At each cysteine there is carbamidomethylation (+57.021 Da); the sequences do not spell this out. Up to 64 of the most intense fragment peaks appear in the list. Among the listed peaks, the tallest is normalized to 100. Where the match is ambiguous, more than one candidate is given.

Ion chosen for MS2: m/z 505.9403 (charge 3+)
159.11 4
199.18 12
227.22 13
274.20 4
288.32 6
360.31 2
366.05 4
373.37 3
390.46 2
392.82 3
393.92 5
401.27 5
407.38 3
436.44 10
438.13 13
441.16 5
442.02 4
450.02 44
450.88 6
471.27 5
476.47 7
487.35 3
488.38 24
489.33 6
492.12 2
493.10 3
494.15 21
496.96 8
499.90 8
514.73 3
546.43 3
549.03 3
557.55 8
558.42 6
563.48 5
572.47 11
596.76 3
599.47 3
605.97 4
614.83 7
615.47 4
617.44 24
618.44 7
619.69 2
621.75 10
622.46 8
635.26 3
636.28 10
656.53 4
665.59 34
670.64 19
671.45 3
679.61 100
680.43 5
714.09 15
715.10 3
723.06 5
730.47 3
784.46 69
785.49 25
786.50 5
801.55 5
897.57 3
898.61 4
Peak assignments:
288.32	y2
401.27	y3
488.38	y4
617.44	y5
730.47	y6
494.15	y8^2
572.47	y9^2
621.75	y10^2
679.61	y11^2
159.11	b2
274.20	b3
373.37	b4
393.92	b7^2
450.02	b8^2
670.64	y11-H2O^2
489.33	y4 13C
618.44	y5 13C
Rank 1: SADVRQELESILR, confident, 99%
Modifications: none
Monoisotopic mass: 1514.8053 Da
Explained intensity: 45%
Bonds covered: 9 of 12
Precursor neutral mass: 1514.799 Da
Order not shown by the fragments: S1-A2, Q6-E7, L12-R13

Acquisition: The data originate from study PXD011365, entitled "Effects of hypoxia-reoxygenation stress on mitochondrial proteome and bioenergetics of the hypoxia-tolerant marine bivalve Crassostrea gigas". Sample species: Magallana gigas. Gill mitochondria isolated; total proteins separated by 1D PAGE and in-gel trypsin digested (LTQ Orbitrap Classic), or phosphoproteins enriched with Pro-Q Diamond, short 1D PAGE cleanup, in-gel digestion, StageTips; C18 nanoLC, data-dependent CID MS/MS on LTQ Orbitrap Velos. The sample: material: gill mitochondria; extract: phosphoprotein-enriched mitochondrial proteins. Proteins were proteolysed with trypsin. Low-resolution MS/MS; allow 0.5 m/z on fragment masses.